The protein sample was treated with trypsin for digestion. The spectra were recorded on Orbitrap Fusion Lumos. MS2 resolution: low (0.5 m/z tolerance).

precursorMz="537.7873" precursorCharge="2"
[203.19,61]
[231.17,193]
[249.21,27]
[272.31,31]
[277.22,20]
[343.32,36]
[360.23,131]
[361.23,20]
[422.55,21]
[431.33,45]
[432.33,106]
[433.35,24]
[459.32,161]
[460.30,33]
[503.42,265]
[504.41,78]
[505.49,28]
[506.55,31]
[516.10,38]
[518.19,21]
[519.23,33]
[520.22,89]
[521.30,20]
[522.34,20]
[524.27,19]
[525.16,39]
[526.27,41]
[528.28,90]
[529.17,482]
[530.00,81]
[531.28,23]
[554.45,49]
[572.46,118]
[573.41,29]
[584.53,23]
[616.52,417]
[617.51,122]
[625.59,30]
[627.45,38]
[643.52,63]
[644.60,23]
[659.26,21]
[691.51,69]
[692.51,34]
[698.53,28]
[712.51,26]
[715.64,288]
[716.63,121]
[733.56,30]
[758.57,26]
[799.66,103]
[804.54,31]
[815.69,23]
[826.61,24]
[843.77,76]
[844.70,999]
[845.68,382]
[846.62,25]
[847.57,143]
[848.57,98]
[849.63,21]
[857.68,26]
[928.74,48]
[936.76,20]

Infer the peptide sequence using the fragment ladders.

Precursor (2+) at m/z 537.7873: neutral mass 1073.560 Da.

We read the y series from the C-terminus, starting from water plus a proton (19.018):
y ion 432.33: +413.31 = residues not identified by this step
y ion 503.42: +71.09 = A
y ion 616.52: +113.10 = L/I
y ion 715.64: +99.12 = V
y ion 844.70: +129.06 = E
From the last y ion up to MH+: 229.87 = possibly D + D, or E + T, or M + V (order not shown)

In the b series, reading runs from the N-terminus and begins at a proton (1.007):
b2 231.17: +230.16 = possibly D + D, or E + T, or M + V (order not shown)
b3 360.23: +129.06 = E
b4 459.32: +99.09 = V
b5 572.46: +113.14 = L/I
b6 643.52: +71.06 = A
b7 758.57: +115.05 = D
b8 857.68: +99.11 = V
b9 928.74: +71.06 = A
MH+ - H2O - last b ion: 127.82 = K/Q

Partial sequence: (230.16 Da)EVLADVA(K/Q). L = Leu or Ile.

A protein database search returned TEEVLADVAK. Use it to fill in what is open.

The gap of 230.16 is TE, calculated 230.090.
Peptide mass: 1073.560 Da (calculated).

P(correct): 99%
Interpreted peaks:
- 844.70: y8
- 529.17: prec-H2O++
- 616.52: y6
- 845.68: y8 M+1
- 715.64: y7
- 503.42: y5
- 231.17: b2
- 459.32: b4
- 360.23: b3
- 617.51: y6 M+1
- 716.63: y7 M+1
- 572.46: b5
- 432.33: y4
- 504.41: y5 M+1
- 643.52: b6
- 203.19: a2
- 554.45: b5-H2O
- 928.74: b9
- 431.33: a4
- 460.30: b4 M+1
- 573.41: b5 M+1
- 698.53: y7-NH3
- 857.68: b8
- 758.57: b7
- 433.35: y4 M+1
- 826.61: y8-H2O
- 644.60: b6 M+1
- 361.23: b3 M+1